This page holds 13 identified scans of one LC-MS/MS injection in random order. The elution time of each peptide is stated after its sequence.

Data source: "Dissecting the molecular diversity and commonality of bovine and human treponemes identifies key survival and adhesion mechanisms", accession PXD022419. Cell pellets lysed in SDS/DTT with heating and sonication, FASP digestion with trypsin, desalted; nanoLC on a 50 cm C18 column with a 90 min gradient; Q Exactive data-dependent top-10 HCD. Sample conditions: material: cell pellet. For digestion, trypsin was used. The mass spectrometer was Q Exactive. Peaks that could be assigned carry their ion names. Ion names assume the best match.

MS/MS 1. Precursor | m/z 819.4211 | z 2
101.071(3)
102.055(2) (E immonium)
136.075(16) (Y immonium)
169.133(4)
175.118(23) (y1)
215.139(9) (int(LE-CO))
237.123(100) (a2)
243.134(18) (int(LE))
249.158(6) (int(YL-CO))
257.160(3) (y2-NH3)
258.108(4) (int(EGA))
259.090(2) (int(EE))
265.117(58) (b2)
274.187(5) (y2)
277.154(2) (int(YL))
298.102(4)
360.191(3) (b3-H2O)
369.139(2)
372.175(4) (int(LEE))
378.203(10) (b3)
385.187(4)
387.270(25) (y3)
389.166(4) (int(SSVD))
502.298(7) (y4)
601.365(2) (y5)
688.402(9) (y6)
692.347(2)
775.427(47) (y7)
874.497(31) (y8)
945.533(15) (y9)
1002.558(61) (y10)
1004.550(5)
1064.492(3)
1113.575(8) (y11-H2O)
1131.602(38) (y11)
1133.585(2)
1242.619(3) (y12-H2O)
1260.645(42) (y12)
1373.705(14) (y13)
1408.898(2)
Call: TYLEEGAVSSVDIVR, 99%
RT (min): 56.0

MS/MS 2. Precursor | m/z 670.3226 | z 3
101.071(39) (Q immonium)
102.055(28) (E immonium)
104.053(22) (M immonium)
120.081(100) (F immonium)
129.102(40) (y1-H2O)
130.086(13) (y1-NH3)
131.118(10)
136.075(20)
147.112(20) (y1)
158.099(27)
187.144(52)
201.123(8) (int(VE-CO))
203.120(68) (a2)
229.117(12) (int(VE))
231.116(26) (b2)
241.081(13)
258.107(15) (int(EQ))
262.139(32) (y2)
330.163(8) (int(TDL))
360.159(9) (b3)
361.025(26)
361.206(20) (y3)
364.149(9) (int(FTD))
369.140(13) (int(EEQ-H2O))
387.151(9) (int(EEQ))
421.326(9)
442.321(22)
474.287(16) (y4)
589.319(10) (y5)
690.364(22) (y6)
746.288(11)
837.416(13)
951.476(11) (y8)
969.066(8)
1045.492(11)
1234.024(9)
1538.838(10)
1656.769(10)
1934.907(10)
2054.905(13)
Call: MVEEQEALQNFTDLVDK, 99%
RT (min): 70.8

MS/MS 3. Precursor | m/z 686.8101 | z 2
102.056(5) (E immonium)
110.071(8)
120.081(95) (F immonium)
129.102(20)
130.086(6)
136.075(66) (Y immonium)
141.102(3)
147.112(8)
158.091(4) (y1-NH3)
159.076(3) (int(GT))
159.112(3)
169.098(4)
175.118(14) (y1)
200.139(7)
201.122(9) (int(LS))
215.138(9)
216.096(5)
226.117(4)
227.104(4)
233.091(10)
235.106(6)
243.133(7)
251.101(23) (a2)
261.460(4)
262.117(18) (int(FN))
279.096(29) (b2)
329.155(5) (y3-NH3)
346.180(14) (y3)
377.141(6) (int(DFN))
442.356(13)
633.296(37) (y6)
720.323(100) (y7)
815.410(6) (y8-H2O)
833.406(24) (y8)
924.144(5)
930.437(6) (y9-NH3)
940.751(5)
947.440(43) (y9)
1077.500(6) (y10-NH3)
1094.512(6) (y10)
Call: YDFNLSGTENGR, 99%
RT (min): 48.3

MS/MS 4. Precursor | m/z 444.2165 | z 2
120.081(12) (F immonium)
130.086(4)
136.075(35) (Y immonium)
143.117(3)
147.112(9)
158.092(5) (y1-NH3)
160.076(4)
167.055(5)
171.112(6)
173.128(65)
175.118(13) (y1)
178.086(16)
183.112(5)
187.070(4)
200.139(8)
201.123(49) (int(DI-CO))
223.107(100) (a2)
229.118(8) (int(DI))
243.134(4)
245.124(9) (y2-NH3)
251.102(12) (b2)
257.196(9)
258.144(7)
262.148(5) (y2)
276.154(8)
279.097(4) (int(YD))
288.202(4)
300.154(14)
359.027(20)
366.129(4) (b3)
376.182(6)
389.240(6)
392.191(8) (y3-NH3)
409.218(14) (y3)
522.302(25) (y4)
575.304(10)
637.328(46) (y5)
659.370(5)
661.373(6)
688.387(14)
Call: SYDIFSR, 99%
RT (min): 49.1

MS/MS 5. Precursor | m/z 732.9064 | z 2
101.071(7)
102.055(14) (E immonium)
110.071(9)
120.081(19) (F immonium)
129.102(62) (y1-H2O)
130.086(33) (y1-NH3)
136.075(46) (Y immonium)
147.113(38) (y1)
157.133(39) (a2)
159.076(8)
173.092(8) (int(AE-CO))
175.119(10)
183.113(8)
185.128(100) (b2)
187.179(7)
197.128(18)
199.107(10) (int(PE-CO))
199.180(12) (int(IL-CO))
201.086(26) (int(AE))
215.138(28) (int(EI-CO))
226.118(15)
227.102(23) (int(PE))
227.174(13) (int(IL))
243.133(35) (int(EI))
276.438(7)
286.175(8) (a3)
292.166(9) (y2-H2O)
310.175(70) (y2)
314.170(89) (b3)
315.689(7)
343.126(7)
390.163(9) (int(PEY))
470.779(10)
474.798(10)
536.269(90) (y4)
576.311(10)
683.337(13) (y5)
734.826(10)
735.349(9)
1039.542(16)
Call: IAEILNKFPEYK, 99%
RT (min): 51.8

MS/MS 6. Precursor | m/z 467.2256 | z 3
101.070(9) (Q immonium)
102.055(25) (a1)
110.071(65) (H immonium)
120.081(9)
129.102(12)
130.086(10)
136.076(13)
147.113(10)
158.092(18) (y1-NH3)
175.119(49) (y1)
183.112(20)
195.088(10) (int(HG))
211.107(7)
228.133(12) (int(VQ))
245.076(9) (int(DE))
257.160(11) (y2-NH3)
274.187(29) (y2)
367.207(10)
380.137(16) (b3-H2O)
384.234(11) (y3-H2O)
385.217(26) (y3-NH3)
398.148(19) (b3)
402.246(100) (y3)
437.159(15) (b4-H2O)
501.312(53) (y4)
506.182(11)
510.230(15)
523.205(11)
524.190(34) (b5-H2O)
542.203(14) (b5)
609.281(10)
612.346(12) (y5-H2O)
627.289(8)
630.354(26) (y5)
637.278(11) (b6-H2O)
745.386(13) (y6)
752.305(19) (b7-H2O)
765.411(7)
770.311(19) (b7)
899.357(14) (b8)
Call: EMHGSLDEVQVR, 99%
RT (min): 36.0

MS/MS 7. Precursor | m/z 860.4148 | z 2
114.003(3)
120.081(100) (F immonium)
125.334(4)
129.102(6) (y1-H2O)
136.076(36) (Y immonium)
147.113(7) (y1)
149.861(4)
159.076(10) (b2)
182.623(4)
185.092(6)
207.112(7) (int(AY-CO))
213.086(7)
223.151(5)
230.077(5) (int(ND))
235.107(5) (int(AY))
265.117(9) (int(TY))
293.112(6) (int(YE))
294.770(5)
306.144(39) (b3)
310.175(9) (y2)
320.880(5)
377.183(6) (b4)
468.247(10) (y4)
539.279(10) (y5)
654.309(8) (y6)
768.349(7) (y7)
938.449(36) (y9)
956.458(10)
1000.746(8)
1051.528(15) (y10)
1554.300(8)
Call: TGFAYEIGINDAGTYK, 99%
RT (min): 58.6

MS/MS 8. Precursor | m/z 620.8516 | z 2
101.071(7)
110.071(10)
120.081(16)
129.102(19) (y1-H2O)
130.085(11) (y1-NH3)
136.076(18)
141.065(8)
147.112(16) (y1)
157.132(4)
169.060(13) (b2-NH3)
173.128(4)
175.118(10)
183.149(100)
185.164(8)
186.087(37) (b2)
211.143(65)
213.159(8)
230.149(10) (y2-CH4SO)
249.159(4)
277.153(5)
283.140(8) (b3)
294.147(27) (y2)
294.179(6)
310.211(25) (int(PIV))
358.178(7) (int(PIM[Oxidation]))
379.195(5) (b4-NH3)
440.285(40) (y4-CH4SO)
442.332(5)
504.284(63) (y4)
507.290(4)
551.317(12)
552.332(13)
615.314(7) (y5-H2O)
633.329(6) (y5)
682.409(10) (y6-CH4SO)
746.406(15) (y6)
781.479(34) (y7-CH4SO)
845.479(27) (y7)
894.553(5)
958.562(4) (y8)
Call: ANPIVLEPIM[Oxidation]K, 99%
RT (min): 49.7

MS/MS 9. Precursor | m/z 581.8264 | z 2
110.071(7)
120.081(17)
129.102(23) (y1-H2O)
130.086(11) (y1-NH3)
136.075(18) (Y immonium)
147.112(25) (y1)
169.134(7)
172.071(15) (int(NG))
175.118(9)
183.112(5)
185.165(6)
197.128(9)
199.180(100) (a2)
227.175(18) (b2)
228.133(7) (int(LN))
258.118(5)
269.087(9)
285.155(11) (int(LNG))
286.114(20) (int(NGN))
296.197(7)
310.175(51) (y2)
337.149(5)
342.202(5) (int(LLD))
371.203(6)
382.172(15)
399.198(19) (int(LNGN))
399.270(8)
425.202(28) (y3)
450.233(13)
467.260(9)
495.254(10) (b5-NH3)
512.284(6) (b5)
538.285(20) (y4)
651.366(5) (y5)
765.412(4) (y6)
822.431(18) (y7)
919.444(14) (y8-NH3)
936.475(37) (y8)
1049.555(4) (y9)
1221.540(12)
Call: LLNGNLLDYK, 99%
RT (min): 55.5

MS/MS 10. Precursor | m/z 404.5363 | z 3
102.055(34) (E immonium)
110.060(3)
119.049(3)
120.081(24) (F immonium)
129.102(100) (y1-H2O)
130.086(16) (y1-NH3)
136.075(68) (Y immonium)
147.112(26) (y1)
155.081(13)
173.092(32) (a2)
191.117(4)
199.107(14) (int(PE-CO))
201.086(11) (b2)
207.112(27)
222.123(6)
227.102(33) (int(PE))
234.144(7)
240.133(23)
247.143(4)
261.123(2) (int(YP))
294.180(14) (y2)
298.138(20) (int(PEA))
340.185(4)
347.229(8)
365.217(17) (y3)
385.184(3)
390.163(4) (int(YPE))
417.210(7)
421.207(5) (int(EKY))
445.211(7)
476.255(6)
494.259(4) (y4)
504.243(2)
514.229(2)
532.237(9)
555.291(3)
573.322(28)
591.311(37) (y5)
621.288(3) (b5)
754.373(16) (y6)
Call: AEEKYPEAFK, 99%
RT (min): 31.9

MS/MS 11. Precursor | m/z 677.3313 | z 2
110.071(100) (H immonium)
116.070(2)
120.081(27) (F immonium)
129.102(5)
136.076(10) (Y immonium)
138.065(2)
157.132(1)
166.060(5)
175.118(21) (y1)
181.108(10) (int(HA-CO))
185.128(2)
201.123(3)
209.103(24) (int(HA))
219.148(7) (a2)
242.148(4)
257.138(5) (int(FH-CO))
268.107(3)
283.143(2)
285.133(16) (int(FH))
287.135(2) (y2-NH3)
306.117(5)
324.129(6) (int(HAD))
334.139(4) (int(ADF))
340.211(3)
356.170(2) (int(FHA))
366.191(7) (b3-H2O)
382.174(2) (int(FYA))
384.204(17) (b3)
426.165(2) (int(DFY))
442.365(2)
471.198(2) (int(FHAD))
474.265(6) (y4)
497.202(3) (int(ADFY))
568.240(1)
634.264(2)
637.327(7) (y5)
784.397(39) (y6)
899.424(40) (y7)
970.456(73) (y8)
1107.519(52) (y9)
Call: VFHADFYAVER, 99%
RT (min): 46.9

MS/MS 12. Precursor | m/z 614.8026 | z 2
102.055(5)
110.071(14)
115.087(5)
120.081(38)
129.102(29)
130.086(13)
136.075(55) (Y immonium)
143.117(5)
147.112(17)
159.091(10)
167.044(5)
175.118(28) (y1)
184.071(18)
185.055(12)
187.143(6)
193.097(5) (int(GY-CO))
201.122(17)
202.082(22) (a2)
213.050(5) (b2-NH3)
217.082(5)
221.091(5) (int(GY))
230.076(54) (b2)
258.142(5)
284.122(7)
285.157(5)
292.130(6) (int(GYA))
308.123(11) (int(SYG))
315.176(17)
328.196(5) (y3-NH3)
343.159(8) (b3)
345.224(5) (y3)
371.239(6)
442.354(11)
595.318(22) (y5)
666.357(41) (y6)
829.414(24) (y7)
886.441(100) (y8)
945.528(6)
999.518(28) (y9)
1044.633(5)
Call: NDLGYASYGLR, 99%
RT (min): 48.8

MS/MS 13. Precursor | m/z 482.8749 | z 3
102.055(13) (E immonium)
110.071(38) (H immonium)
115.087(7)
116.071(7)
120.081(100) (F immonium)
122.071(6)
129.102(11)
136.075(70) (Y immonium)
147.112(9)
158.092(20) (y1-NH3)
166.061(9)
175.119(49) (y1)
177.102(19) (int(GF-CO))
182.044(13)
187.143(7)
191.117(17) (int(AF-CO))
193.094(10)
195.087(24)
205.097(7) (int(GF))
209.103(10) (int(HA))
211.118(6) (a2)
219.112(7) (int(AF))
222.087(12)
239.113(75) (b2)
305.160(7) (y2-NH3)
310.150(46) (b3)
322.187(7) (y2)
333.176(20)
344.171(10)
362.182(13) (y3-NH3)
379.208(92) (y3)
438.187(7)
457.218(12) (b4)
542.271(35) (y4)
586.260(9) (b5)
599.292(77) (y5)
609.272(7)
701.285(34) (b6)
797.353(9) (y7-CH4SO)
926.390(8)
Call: THAFEDM[Oxidation]GYGFR, 99%
RT (min): 40.5